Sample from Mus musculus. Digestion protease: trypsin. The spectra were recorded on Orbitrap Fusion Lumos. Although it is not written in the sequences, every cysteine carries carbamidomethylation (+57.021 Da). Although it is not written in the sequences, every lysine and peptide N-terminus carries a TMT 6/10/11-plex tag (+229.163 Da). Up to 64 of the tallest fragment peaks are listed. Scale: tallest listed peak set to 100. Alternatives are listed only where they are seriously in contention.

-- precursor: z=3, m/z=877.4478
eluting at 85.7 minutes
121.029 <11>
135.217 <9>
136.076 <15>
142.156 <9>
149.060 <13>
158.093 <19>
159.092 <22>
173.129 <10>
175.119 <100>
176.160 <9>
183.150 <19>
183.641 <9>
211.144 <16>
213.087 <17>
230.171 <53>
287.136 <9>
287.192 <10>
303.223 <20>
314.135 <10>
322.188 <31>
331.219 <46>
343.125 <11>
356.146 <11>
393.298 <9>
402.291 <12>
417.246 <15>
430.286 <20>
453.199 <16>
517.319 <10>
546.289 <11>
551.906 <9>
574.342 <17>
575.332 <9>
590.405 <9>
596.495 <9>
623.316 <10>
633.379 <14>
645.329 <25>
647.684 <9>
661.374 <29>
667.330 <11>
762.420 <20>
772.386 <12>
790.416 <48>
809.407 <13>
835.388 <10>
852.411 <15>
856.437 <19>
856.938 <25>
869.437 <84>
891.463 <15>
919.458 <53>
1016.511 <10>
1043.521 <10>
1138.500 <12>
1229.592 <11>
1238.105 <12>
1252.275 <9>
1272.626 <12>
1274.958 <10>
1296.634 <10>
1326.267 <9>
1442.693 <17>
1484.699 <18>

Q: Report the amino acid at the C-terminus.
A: R = arginine.

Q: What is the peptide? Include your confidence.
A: TVSGSEEPLPDTYRPPEELER [near certain, 99%]

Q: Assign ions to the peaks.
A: 175.119 is y1, 417.246 is y3, 546.289 is y4, 772.386 is y6, 869.437 is y7, 645.329 is y10 2+, 856.437 is y14 2+, 331.219 is b1, 430.286 is b2, 517.319 is b3, 574.342 is b4, 661.374 is b5, 790.416 is b6, 919.458 is b7, 1016.511 is b8, 158.093 is y1-NH3, 287.136 is y2-NH3, 852.411 is y7-NH3, 1272.626 is y10-NH3, 1484.699 is y12-NH3, 303.223 is a1, 402.291 is a2, 633.379 is a5, 762.420 is a6, 891.463 is a7, 183.150 is internal PL-CO, 211.144 is internal PL, 213.087 is internal PD, 314.135 is internal PDT, 356.146 is internal EEP, 453.199 is internal PPEE, 136.076 is imm Y, 230.171 is intact tag, 856.938 is y14 2+ isotope

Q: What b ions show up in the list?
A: b1, b2, b3, b4, b5, b6, b7 and b8.

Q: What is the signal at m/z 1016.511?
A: m/z 1016.511 is identified as b8, representing the first 8 residues (TVSGSEEP), charge 1+.

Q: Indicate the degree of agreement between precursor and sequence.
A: Referenced to the computed m/z of 877.4431, the error is +5.4 ppm.

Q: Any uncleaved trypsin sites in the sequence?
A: No.